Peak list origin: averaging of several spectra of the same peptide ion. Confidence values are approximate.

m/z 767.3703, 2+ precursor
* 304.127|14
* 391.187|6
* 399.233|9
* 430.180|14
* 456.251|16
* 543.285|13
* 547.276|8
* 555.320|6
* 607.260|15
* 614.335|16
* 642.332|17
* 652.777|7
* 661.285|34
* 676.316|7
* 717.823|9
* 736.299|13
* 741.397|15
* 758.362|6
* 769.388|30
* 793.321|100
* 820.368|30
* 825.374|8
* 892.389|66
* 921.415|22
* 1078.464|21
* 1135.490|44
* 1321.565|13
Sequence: VLWGWVGETDSER (99%)
Mods: none
Calculated mass: 1532.7260 Da
Backbone bonds with an ion: 9 of 12
Protein match: Beta-fructofuranosidase 1 (IVR1, P49175)
Order taken from the database: T9-D10, S11-R13
Fragment annotation:
* 304.127|14 = unassigned
* 391.187|6 = y3
* 399.233|9 = b3
* 430.180|14 = WGW internal
* 456.251|16 = b4
* 543.285|13 = unassigned
* 547.276|8 = unassigned
* 555.320|6 = unassigned
* 607.260|15 = y5
* 614.335|16 = a5
* 642.332|17 = b5
* 652.777|7 = y11-NH3++
* 661.285|34 = y11++
* 676.316|7 = unassigned
* 717.823|9 = y12++
* 736.299|13 = y6
* 741.397|15 = b6
* 758.362|6 = precursor-H2O++
* 769.388|30 = unassigned
* 793.321|100 = y7
* 820.368|30 = unassigned
* 825.374|8 = unassigned
* 892.389|66 = y8
* 921.415|22 = unassigned
* 1078.464|21 = y9
* 1135.490|44 = y10
* 1321.565|13 = y11

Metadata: Sample origin: Zea mays. The data were collected using CID fragmentation.